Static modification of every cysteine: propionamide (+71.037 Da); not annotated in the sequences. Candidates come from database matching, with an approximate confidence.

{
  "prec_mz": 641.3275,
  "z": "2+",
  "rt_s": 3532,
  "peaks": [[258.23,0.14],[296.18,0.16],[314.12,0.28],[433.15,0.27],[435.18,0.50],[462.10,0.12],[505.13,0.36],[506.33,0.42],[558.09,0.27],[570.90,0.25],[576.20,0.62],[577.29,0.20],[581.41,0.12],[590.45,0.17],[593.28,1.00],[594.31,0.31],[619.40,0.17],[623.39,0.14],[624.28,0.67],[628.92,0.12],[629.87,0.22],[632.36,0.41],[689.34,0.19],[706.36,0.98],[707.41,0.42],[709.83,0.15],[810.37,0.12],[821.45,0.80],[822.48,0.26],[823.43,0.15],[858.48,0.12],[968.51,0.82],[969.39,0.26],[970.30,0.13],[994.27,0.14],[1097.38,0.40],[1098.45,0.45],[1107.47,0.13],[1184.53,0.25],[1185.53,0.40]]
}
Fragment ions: 435.18 = y3; 506.33 = y4; 593.28 = y5; 706.36 = y6; 821.45 = y7; 968.51 = y8; 1097.38 = y9; 1184.53 = y10; 314.12 = b3; 576.20 = b5; 689.34 = b6; 1107.47 = b10; 296.18 = b3-H2O; 433.15 = a4; 632.36 = p-H2O^2; 577.29 = b5+i; 594.31 = y5+i; 707.41 = y6+i; 822.48 = y7+i; 969.39 = y8+i
Peptide: PSEFDLSAFLR
Assignment confidence: very high, 99%
PTMs: none
Error: +0.3 ppm
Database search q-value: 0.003
From protein: Beta-galactosidase (lacZ, P00722)
Neutral mass: 1280.640 Da

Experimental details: The sample material stems from Mus musculus. Conditions of this sample: strain: male embryonic stem cells, Xist-TetOP; material: differentiating embryonic stem cells; treatment: doxycycline (Xist induction); dose: 1.5 µg/ml; time: day 3 of differentiation; medium: LIF withdrawal differentiation medium (DMEM, 10% FBS); extract: Xist ChIRP pull-down, SDS-PAGE separated. Peptides were produced with trypsin as the protease. The spectra were recorded on LTQ Orbitrap Velos. MS2 resolution: low (0.5 m/z tolerance).